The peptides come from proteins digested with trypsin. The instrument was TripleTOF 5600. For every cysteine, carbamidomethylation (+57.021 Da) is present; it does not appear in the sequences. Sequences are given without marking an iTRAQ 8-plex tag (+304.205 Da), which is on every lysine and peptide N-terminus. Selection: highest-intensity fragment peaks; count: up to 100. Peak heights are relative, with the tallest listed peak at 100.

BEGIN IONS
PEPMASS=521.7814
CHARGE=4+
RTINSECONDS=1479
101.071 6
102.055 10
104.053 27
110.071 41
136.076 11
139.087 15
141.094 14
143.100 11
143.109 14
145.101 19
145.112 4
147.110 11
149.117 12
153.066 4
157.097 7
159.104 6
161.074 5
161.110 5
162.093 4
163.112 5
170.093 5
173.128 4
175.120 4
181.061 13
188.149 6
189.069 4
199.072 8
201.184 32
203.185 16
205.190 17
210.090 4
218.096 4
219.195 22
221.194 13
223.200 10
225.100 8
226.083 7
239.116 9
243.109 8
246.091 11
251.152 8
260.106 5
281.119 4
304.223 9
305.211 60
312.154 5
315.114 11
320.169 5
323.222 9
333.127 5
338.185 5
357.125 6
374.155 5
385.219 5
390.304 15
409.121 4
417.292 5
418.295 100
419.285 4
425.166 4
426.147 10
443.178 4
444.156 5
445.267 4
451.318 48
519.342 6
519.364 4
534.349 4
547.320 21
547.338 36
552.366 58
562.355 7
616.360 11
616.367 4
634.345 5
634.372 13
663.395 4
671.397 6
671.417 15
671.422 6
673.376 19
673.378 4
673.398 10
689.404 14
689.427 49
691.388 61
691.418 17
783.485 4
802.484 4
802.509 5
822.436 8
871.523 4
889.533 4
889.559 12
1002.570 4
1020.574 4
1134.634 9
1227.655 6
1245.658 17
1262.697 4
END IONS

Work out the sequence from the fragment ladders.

The uncharged mass of the precursor at m/z 521.7814 (4+) is 2083.096 Da.

y series, read from the C-terminus, starting from water plus a proton (19.018):
y1 451.318: +432.300 = K(+304.21)
y2 552.366: +101.048 = T
y3 689.427: +137.061 = H
y4 802.509: +113.082 = L/I
y5 889.533: +87.024 = S
y6 1020.574: +131.041 = M
y7 1134.634: +114.060 = N
y8 1262.697: +128.063 = Q
Subtract the last y ion from the whole peptide (MH+): 821.41 = an open gap

b series | from N-terminus | start H+ (1.007):
b1 418.295: +417.288 = L/I with the terminal +304.21
b2 547.338: +129.043 = E
b3 634.372: +87.034 = S
b4 691.388: +57.016 = G
b5 822.436: +131.048 = M

Match = LESGMQNMSIHTK, mass (calc.) = 2083.102 Da. The ladders do not distinguish L from I.

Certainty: 0.99
Fragment ions:
451.318	y1
552.366	y2
689.427	y3
802.509	y4
889.533	y5
445.267	y5²⁺
1020.574	y6
1134.634	y7
1262.697	y8
418.295	b1
547.338	b2
634.372	b3
691.388	b4
822.436	b5
534.349	y2-H2O
671.417	y3-H2O
871.523	y5-H2O
1002.570	y6-H2O
1245.658	y8-NH3
616.360	b3-H2O
673.378	b4-H2O
390.304	a1
519.342	a2
663.395	a4
161.074	GM-CO internal
189.069	GM internal
218.096	NM-CO internal
243.109	QN internal
246.091	NM internal
251.152	IH internal
260.106	MQ internal
101.071	immonium Q
102.055	immonium E
104.053	immonium M
110.071	immonium H
305.211	cleaved tag